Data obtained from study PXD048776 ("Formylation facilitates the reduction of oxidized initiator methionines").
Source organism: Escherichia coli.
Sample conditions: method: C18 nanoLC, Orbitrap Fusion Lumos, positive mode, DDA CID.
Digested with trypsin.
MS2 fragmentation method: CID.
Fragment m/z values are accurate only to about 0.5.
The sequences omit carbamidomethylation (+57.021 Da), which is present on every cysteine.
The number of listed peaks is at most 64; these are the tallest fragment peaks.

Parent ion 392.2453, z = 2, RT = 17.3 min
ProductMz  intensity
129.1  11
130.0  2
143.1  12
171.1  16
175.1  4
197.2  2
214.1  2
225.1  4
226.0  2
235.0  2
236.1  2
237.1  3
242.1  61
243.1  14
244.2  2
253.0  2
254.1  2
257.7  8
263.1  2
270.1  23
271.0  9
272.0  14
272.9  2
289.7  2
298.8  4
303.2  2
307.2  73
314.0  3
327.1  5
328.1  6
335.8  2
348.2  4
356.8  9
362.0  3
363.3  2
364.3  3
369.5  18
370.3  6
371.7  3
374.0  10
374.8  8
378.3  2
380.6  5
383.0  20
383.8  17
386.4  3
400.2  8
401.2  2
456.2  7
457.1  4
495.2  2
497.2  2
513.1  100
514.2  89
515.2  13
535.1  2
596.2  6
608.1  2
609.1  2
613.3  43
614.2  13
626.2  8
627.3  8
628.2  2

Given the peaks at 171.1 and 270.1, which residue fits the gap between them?
Spacing 99.0 -> valine (V), residue mass 99.1.

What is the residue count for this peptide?
7 residues long.

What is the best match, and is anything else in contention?
AVVNKPR
P(correct): 99%

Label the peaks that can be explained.
514.2 (y4) | 307.2 (y5++) | 242.1 (a3) | 613.3 (y5) | 270.1 (b3) | 171.1 (b2) | 272.0 (y2) | 614.2 (y5 iso1) | 515.2 (y4 iso1) | 143.1 (a2) | 356.8 (y6++) | 257.7 (y4++) | 400.2 (y3) | 596.2 (y5-NH3) | 175.1 (y1) | 401.2 (y3 iso1)

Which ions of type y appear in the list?
y1, y2, y3, y4, y5 and y6.

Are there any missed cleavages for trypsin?
No missed cleavages.

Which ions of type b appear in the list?
b2 and b3.